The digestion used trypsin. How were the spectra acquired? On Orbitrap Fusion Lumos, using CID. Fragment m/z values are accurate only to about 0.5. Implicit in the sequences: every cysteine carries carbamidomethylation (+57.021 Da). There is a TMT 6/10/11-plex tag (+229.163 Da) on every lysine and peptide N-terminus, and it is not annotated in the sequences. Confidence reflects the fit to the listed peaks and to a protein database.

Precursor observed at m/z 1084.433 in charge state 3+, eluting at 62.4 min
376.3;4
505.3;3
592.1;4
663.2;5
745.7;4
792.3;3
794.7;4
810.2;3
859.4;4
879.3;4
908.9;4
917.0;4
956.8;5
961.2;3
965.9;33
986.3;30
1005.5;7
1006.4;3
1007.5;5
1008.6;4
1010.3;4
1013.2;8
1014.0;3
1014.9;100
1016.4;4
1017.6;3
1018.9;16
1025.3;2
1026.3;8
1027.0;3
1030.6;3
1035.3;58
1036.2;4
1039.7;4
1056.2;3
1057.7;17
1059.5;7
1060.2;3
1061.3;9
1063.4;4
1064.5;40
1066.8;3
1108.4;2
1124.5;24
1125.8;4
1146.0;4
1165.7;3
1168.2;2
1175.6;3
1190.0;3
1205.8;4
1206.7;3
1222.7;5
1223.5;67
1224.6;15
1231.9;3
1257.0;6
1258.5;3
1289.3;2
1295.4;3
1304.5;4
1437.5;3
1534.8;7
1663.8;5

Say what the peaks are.
376.3 y1 +K, 505.3 y2 +E, 663.2 y4 +AS, 792.3 y5 +E, 879.3 y6 +S, 1175.6 y8 +S(ph)E, 794.7 y11^2 +MS(ph)D, 859.4 y12^2 +E, 908.9 y13^2 +V, 1014.9 y15^2 +PD, 1064.5 y16^2 +V, 1146.0 y17^2 +Y, 1231.9 y19^2 +DG, 961.2 b7, 1124.5 b8 +Y, 1223.5 b9 +V, 1534.8 b12 +PDV, 1663.8 b13 +E, 810.2 y12-H3PO4^2, 1304.5 y21-H3PO4^2, 965.9 y15-H3PO4^2 or y14^2, 1224.6 b9 13C

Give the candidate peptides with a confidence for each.
SDNENDGYVPDVEMS(ph)DS(ph)ESEASEK (90%); else SDNENDGYVPDVEMS(ph)DSES(ph)EASEK (5%)
Too few site-determining ions to place the modification firmly.